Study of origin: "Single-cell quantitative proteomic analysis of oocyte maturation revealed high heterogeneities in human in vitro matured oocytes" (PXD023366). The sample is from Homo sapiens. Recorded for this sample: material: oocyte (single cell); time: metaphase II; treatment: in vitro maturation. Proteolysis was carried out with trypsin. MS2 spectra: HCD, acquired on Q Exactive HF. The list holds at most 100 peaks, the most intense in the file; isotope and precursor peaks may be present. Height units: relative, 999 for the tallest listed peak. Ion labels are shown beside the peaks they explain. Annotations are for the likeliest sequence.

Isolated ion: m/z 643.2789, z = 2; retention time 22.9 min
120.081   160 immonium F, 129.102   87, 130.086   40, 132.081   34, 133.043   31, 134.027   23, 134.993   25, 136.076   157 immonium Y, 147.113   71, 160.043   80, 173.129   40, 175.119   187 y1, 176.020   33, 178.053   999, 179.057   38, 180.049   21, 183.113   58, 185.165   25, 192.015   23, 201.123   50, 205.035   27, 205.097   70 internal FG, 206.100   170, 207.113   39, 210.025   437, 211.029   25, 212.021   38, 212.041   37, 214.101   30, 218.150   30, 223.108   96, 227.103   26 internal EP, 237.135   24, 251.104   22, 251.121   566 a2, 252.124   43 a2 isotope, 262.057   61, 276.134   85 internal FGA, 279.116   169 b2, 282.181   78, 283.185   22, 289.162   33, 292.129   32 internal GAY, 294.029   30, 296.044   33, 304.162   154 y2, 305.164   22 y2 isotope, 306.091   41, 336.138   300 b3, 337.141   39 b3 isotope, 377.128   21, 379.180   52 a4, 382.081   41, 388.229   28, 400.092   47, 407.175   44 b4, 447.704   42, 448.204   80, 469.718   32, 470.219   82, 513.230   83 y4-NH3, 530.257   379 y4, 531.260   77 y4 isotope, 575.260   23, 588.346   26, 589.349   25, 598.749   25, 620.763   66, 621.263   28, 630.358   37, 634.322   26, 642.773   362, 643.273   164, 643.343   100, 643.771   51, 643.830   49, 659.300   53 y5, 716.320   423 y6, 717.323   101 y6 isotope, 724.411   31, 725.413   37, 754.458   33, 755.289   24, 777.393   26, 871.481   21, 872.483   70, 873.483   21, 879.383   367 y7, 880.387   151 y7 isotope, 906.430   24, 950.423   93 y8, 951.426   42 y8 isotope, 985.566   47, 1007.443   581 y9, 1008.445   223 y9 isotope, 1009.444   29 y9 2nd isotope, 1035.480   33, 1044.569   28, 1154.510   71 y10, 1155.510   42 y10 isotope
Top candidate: MFGAYGEPEER
Match confidence: high
Mods: none
Calculated monoisotopic mass: 1284.5445 Da
Error: -1.0 ppm
Intensity explained: 51%
Cleavages seen: 9 of 10
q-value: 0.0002
Protein match: Transducin-like enhancer protein 7 (TLE7, A0A1W2PR48)
Order not fixed by the main ion series: P8-E9